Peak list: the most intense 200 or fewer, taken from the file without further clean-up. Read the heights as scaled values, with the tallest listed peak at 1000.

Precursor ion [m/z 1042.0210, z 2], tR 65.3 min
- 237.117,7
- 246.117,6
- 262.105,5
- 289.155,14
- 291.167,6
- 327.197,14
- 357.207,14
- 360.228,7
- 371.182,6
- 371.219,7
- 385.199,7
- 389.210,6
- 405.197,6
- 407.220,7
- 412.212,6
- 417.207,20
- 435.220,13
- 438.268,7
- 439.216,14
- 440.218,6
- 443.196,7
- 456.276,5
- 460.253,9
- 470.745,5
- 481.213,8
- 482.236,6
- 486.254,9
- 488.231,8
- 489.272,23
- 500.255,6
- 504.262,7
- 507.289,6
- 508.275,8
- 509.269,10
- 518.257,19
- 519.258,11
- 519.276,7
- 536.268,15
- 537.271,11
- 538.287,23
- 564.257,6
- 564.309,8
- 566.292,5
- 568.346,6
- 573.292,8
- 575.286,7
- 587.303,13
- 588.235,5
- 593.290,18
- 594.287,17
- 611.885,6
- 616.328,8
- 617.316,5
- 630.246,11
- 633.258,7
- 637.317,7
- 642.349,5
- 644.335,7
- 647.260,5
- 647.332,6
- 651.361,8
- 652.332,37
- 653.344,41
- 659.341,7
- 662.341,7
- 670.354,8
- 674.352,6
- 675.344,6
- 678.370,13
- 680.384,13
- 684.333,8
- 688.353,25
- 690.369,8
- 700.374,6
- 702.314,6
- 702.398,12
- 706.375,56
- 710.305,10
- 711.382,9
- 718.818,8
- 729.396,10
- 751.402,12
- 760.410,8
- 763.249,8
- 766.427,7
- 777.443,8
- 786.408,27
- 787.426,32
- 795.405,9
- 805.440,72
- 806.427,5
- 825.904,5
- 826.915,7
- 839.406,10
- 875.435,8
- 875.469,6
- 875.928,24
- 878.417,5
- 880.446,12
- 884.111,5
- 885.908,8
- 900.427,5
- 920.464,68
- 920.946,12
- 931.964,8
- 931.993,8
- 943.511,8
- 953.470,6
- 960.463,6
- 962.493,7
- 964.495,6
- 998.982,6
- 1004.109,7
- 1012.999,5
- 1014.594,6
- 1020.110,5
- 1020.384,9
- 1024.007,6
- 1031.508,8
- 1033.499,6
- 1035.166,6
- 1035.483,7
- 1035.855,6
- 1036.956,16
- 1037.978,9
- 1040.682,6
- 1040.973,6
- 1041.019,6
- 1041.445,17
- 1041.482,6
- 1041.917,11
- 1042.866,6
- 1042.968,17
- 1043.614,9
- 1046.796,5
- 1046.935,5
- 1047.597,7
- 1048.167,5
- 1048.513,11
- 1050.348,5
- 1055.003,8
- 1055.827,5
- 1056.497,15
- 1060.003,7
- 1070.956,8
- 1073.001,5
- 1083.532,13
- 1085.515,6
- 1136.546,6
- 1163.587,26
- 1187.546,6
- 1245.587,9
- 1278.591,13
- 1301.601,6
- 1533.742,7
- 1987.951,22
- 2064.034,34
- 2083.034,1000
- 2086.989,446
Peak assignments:
289.155 → y2
489.272 → y4
652.332 → y5
751.402 → y6
880.446 → y7
1278.591 → y11
875.435 → y16²⁺
931.964 → y17²⁺
435.220 → b4
536.268 → b5
593.290 → b6
706.375 → b7
805.440 → b8
920.464 → b9
1048.513 → y9-H2O
417.207 → b4-H2O
518.257 → b5-H2O
575.286 → b6-H2O
688.353 → b7-H2O
787.426 → b8-H2O
508.275 → a5
777.443 → a8
1033.499 → prec-NH3²⁺
519.258 → b5-H2O+i
537.271 → b5+i
Proposed sequence: YGLTTGLVDPADEVYTVNR (secure)
PTMs: none | Theoretical neutral mass: 2082.0269 Da | Precursor error: +0.2 ppm | Bonds covered: 13 of 18 | Precursor neutral mass: 2082.027 Da | Residues the ladder does not order: Y1-G2, P10-D12, T16-V17, N18-R19

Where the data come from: Proteins were proteolysed with trypsin.